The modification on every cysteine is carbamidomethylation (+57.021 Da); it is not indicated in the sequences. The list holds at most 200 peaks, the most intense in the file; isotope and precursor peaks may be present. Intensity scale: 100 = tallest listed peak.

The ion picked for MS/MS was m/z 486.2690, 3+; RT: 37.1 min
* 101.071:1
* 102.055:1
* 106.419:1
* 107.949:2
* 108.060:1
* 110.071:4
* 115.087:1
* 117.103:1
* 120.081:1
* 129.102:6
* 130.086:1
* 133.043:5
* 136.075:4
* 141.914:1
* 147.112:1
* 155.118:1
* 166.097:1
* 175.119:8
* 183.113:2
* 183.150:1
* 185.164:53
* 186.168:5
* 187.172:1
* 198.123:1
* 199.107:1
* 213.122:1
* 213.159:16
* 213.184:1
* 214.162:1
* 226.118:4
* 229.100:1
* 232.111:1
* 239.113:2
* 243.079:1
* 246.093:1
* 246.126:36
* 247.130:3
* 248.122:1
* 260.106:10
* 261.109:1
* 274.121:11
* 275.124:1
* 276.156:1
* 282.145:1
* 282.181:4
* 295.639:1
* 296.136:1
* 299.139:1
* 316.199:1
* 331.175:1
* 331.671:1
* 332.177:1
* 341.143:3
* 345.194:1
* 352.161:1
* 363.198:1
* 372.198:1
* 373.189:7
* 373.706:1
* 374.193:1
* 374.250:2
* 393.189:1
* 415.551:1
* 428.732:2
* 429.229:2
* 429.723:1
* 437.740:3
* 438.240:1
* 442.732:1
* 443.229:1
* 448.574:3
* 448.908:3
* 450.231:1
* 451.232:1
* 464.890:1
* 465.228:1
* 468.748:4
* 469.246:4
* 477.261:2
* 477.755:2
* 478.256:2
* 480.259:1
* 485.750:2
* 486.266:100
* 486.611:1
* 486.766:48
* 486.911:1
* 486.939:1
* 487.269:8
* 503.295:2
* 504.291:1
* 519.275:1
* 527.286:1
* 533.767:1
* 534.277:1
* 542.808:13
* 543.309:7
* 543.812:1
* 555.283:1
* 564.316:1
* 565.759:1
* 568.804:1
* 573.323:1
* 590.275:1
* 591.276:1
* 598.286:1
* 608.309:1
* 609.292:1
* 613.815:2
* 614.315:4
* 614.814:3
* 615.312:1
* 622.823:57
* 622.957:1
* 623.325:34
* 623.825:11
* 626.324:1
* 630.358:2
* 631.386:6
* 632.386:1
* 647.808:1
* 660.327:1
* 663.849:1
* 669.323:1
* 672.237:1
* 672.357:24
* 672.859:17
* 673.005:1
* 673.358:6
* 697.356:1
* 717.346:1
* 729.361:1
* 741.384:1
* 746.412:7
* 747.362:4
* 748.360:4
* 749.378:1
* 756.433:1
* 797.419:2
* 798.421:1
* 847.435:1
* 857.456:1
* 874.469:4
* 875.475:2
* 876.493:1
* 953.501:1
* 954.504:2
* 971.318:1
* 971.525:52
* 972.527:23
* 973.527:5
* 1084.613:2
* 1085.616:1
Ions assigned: 175.119 is y1+; 374.250 is y3+; 503.295 is y4+; 631.386 is y5+; 316.199 is y5++; 746.412 is y6+; 874.469 is y7+; 437.740 is y7++; 971.525 is y8+; 1084.613 is y9+; 542.808 is y9++; 622.823 is y10++; 415.551 is y10+++; 672.357 is y11++; 448.574 is y11+++; 213.159 is b2+; 373.189 is b3+; 954.504 is b8+; 477.755 is b8++; 428.732 is y7-H2O++; 477.261 is y8-H2O++; 613.815 is y10-H2O++; 614.315 is y10-NH3++; 663.849 is y11-NH3++; 468.748 is b8-H2O++; 533.767 is b9-NH3++; 185.164 is a2+; 345.194 is a3+; 486.266 is precursor+++; 198.123 is int(PQ-CO); 226.118 is int(PQ); 232.111 is int(VC-CO); 246.126 is int(CI-CO); 260.106 is int(VC); 274.121 is int(CI); 341.143 is int(PQD); 669.323 is int(PQDKEA); 101.071 is immonium Q; 102.055 is immonium E; 133.043 is immonium C(cam); 186.168 is a2+ isotope; 187.172 is a2+ 2nd isotope; 214.162 is b2+ isotope; 247.130 is int(CI-CO) isotope; 261.109 is int(VC) isotope; 275.124 is int(CI) isotope; 374.193 is b3+ isotope; 438.240 is y7++ isotope; 448.908 is y11+++ isotope; 469.246 is b8-H2O++ isotope; 478.256 is b8++ isotope; 543.309 is y9++ isotope; 543.812 is y9++ 2nd isotope; 614.814 is y10-NH3++ isotope; 615.312 is y10-NH3++ 2nd isotope; 623.325 is y10++ isotope; 623.825 is y10++ 2nd isotope; 632.386 is y5+ isotope; 672.859 is y11++ isotope; 673.358 is y11++ 2nd isotope; 875.475 is y7+ isotope; 972.527 is y8+ isotope; 973.527 is y8+ 2nd isotope; 1085.616 is y9+ isotope
Matches:
1. IVCIPQDKEAKR (confident, 99%)
PTMs: only the fixed ones
Formula: C62H109N19O19S
Calculated monoisotopic mass: 1455.7868 Da
Mass error: -1.1 ppm
Explained intensity: 79%
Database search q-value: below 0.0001

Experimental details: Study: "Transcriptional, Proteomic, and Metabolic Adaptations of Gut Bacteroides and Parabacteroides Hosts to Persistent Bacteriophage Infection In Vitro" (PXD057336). Peptides were generated by digestion with trypsin. Run on Orbitrap Exploris 480, fragmented with HCD.